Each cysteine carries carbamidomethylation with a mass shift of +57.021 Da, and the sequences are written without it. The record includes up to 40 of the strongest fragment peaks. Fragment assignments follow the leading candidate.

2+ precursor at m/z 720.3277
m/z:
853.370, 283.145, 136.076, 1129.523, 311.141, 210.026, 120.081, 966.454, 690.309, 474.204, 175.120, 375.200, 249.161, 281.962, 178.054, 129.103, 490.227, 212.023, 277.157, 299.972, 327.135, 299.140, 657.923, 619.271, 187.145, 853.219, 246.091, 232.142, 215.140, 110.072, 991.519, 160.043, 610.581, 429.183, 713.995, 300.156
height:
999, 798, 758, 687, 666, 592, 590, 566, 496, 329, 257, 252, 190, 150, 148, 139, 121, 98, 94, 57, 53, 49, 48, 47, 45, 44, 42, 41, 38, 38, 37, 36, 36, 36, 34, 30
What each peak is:
ion	m/z
y1 +R	175.12
y3 +AE	375.20
y4 +D	490.23
y5 +E	619.27
y6 +A	690.31
y7 +Y	853.37
y8 +L	966.45
y9 +Y	1129.52
b2 +FY	311.14
b3 +Y	474.20
a2	283.15
YL-CO internal	249.16
YL internal	277.16
YY-CO internal	299.14
YY internal	327.14
imm(F)	120.08
imm(Y)	136.08
First choice: FYYLYAEDAER, 99%
Elemental formula: C68H90N14O21
Calculated mass: 1438.6405 Da
Explained intensity: 80%
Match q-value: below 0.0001
Observed mass: 1438.641 Da
Stretches of unproven order: F1-Y2, A9-E10

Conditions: Proteins were digested with trypsin. The experiment used Q Exactive as its mass spectrometer.